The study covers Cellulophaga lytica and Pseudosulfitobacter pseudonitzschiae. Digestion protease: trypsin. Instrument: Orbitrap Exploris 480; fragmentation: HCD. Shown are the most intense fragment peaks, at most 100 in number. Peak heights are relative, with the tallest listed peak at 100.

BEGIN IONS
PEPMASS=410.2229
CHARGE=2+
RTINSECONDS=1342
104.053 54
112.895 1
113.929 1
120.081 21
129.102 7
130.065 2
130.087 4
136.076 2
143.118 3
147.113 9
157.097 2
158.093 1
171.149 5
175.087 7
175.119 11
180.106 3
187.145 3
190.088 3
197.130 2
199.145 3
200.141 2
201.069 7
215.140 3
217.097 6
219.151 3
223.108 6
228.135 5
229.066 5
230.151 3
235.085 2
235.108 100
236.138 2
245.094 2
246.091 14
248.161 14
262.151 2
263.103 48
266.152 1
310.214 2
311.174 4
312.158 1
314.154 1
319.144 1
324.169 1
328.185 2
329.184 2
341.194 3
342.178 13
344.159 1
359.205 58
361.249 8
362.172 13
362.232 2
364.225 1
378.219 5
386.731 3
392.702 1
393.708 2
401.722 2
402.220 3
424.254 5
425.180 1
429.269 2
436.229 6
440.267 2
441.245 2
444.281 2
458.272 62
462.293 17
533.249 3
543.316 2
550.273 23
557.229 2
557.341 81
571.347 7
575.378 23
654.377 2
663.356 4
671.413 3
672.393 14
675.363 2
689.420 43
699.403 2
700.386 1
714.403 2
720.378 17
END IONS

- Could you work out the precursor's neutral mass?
  It is 818.431 Da, since (m/z − 1.00728) × 2 gives that value.

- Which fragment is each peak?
  immonium F (120.081), y_1-NH3 (158.093), VV-CO internal (171.149), y_1 (175.119), VP internal (197.130), VV internal (199.145), a_2 (235.108), b_2-H2O (245.094), y_2 (262.151), b_2 (263.103), y_3-H2O (341.194), y_3-NH3 (342.178), b_3-H2O (344.159), y_3 (359.205), b_3 (362.172), y_4-H2O (440.267), y_4-NH3 (441.245), y_4 (458.272), y_5 (557.341)

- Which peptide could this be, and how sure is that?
  - DFVVPSR [99%]

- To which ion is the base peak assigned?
  m/z 235.108 is identified as a_2, representing the first 2 residues (DF), charge 1+, minus CO.

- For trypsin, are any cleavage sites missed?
  Count: 0.

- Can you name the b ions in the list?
  b2 and b3.

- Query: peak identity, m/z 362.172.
  You are looking at b_3 at m/z 362.172, which corresponds to the first 3 residues (DFV), charge 1+.